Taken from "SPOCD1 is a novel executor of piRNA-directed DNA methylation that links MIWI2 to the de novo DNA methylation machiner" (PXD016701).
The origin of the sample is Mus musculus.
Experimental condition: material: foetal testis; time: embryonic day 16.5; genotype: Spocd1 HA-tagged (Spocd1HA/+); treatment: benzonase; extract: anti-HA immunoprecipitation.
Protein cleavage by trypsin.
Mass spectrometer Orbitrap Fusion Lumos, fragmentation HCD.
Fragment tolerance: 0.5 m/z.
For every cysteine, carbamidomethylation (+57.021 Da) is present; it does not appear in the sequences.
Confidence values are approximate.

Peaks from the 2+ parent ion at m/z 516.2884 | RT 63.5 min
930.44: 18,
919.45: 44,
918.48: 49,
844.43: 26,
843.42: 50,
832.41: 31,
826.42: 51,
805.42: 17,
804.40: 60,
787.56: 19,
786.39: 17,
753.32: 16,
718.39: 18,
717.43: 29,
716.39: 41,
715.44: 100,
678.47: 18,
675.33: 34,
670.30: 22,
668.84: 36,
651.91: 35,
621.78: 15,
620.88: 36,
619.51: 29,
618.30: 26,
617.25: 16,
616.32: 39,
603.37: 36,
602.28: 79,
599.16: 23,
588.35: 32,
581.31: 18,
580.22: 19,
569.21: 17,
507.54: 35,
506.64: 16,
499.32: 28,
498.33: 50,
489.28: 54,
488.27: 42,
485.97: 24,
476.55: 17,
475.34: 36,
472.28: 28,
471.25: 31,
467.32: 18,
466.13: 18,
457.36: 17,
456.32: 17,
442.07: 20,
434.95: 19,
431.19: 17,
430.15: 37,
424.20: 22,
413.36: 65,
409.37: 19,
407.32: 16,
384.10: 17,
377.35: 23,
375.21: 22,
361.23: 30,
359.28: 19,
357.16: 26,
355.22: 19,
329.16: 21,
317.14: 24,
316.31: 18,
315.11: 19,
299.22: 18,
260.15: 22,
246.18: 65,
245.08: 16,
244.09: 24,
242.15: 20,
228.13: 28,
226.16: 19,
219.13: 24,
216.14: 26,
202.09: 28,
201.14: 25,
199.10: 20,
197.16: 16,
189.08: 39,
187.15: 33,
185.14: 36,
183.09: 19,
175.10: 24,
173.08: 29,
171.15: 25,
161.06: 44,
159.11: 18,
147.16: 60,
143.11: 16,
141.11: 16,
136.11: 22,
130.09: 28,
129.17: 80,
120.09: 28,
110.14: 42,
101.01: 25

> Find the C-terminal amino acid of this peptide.
Lysine, symbol K.

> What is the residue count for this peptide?
9 residues long.

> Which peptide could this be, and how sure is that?
TSQLLQDVK
Probability: 99%

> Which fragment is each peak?
y1 = 147.16 | a2 = 161.06 | b2-H2O = 171.15 | b2 = 189.08 | y2-H2O = 228.13 | y2 = 246.18 | b3-H2O = 299.22 | b3 = 317.14 | y3 = 361.23 | b4 = 430.15 | y4 = 489.28 | prec-H2O²⁺ = 507.54 | y5 = 602.28 | y5 iso1 = 603.37 | y6 = 715.44 | y6 iso1 = 716.39 | b7 = 786.39 | y7 = 843.42 | y7 iso1 = 844.43 | y8 = 930.44

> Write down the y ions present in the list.
y1, y2, y3, y4, y5, y6, y7 and y8.